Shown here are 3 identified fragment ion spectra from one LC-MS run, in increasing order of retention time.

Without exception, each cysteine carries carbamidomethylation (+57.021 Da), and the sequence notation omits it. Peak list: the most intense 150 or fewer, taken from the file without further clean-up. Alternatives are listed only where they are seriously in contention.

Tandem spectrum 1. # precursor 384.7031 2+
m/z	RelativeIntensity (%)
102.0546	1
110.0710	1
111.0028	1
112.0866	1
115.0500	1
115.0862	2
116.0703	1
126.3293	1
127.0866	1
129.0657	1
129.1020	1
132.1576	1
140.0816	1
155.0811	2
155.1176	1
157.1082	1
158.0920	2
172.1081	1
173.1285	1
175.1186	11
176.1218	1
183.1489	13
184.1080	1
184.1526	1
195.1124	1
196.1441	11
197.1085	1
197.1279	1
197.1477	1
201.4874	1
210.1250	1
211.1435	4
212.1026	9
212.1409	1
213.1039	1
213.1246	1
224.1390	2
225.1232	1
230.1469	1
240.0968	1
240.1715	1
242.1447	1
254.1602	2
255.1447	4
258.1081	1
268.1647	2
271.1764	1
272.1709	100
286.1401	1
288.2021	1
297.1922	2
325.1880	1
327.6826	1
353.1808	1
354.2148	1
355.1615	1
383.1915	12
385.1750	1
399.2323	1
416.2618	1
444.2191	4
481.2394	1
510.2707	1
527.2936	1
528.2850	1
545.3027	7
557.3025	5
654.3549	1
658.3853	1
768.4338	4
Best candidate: GGPLGDPR - high
Elemental formula: C32H53N11O11
Peaks accounted for: y1 +R = 175.12 | y2 +P = 272.17 | y4 +GD = 444.22 | y5 +L = 557.30 | y6 +P = 654.35 | y6^2 = 327.68 | b2 +GG = 115.05 | b3 +P = 212.10 | b4 +L = 325.19 | y1-H2O = 157.11 | y1-NH3 = 158.09 | y2-H2O = 254.16 | y2-NH3 = 255.14 | a3 = 184.11 | a4 = 297.19 | int. GP-CO = 127.09 | int. GP = 155.08 | int. PL-CO = 183.15 | int. PL = 211.14 | int. GPL = 268.16 | int. LGD = 286.14 | int. PLGD = 383.19 | imm R-NH3 = 112.09 | y1 iso1 = 176.12 | int. PL-CO iso1 = 184.15 | b3 iso1 = 213.10

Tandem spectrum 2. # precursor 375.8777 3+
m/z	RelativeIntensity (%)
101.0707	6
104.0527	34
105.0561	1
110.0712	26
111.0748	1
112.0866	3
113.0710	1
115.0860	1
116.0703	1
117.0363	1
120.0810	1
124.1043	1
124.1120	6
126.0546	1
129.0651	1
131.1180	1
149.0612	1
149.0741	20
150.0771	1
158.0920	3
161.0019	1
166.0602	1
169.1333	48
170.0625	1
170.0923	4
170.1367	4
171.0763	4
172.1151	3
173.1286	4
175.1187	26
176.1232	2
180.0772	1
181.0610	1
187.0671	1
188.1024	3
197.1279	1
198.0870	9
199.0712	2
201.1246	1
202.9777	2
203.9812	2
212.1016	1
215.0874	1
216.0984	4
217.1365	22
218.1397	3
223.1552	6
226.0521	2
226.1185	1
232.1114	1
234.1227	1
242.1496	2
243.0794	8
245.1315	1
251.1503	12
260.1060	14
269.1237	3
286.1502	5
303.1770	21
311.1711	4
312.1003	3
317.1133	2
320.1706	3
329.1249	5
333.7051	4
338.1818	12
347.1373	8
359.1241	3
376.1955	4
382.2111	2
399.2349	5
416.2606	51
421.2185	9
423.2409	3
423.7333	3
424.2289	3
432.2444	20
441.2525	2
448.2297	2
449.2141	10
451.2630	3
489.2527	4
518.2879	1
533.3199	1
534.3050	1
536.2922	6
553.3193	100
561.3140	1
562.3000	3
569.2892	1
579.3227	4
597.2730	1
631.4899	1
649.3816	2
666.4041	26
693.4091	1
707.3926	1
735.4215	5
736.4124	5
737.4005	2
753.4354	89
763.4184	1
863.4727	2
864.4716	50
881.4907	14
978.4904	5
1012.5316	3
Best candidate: IMQSLHLQR - high
Elemental formula: C48H84N16O13S
Peaks accounted for: y1 +R = 175.12 | y2 +Q = 303.18 | y3 +L = 416.26 | y4 +H = 553.32 | y5 +L = 666.40 | y5^2 = 333.71 | y6 +S = 753.44 | y7 +Q = 881.49 | y7^2 = 441.25 | y8 +M = 1012.53 | y8^3 = 338.18 | b2 +IM = 245.13 | y1-NH3 = 158.09 | y2-NH3 = 286.15 | y3-NH3 = 399.23 | y4-NH3 = 536.29 | y5-NH3 = 649.38 | y6-H2O = 735.42 | y6-NH3 = 736.41 | y7-NH3 = 864.47 | y7-H2O^2 = 432.24 | a2 = 217.14 | int. SL-CO = 173.13 | int. QS-CO = 188.10 | int. QS-H2O = 198.09 | int. SL = 201.12 | int. QS = 216.10 | int. LH-CO = 223.16 | int. MQ-CO = 232.11 | int. LQ = 242.15 | int. LH = 251.15 | int. MQ = 260.11 | int. MQS-H2O = 329.12 | int. MQS = 347.14 | int. SLHL = 451.26 | imm Q = 101.07 | imm M = 104.05 | imm H = 110.07 | imm R-NH3 = 112.09 | imm M iso1 = 105.06 | imm H iso1 = 111.07 | y1 iso1 = 176.12 | a2 iso1 = 218.14

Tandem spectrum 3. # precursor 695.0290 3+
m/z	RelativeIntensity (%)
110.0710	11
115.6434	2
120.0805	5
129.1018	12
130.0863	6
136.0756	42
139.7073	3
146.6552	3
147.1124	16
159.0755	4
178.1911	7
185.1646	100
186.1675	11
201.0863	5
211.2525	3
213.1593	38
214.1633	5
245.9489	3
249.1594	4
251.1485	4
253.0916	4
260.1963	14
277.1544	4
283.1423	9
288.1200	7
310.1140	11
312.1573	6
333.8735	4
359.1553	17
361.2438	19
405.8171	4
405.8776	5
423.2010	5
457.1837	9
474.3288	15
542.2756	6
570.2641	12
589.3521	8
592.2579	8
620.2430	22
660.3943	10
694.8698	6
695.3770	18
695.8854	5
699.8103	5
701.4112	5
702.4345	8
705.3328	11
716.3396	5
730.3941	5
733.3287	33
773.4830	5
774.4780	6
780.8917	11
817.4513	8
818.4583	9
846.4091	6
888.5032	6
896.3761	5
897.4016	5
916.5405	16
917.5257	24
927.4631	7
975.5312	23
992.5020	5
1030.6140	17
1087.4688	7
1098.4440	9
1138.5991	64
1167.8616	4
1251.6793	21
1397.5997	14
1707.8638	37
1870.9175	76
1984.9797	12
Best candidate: VLYFGDHIYSDLADLTLK - high
Elemental formula: C98H147N21O29
Peaks accounted for: y1 +K = 147.11 | y2 +L = 260.20 | y3 +T = 361.24 | y4 +L = 474.33 | y5 +D = 589.35 | y6 +A = 660.39 | y7 +L = 773.48 | y8 +D = 888.50 | y9 +S = 975.53 | y10 +Y = 1138.60 | y11 +I = 1251.68 | y14^2 +GDH = 780.89 | y15 +F = 1707.86 | y16 +Y = 1870.92 | y17^2 +L = 992.50 | b2 +VL = 213.16 | y1-H2O = 129.10 | y1-NH3 = 130.09 | b8-H2O = 927.46 | a2 = 185.16 | int. LY-CO = 249.16 | int. HI = 251.15 | int. DH = 253.09 | int. LY = 277.15 | int. GDH = 310.11 | int. GDHI = 423.20 | int. FGDH = 457.18 | imm H = 110.07 | imm F = 120.08 | imm Y = 136.08 | a2 iso1 = 186.17 | b2 iso1 = 214.16

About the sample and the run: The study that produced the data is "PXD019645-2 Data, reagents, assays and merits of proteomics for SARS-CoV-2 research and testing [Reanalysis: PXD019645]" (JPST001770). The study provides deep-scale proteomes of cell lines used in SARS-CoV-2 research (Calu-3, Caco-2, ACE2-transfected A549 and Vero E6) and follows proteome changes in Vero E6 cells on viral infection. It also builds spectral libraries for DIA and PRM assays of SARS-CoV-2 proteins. Digestion: trypsin. The peptides were measured on Orbitrap Fusion Lumos.